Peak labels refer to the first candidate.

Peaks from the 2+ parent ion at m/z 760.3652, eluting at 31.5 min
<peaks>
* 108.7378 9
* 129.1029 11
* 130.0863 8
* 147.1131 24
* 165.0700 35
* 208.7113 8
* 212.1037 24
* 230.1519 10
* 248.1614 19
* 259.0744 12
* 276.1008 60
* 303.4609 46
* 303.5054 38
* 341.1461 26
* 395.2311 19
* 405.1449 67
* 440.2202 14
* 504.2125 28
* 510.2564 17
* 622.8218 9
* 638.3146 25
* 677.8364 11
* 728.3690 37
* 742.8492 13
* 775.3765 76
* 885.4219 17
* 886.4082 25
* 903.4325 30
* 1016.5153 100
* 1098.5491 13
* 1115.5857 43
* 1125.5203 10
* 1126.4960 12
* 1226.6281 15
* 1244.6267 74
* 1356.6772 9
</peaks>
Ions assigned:
y1 147.11
y2 248.16
y3 395.23
y4 510.26
y5 638.31
y6 775.38
y7 903.43
y8 1016.52
y9 1115.59
y10 1244.63
y10^2+ 622.82
b2 276.10
b3 405.14
b4 504.21
y1-18 129.10
y1-17 130.09
y2-18 230.15
y7-18 885.42
y7-17 886.41
y9-17 1098.55
y10-18 1226.63
y11-18^2+ 677.84
b2-64 212.10
b2-17 259.07
b3-64 341.15
precursor-64^2+ 728.37
Top candidate: M(+15.99)QEVLQHQDFTK, 0.99
Formula: C65H102N18O22S
Error: +1.4 ppm
Share of listed intensity explained: 80%
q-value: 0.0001
Species: Drosophila melanogaster

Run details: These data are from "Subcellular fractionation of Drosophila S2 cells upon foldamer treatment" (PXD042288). Sample: Drosophila melanogaster. The sample: material: cultured cells; medium: Schneider's Drosophila medium; time: 48 h. Proteins were cut into peptides with trypsin. Measured on Q Exactive HF (HCD).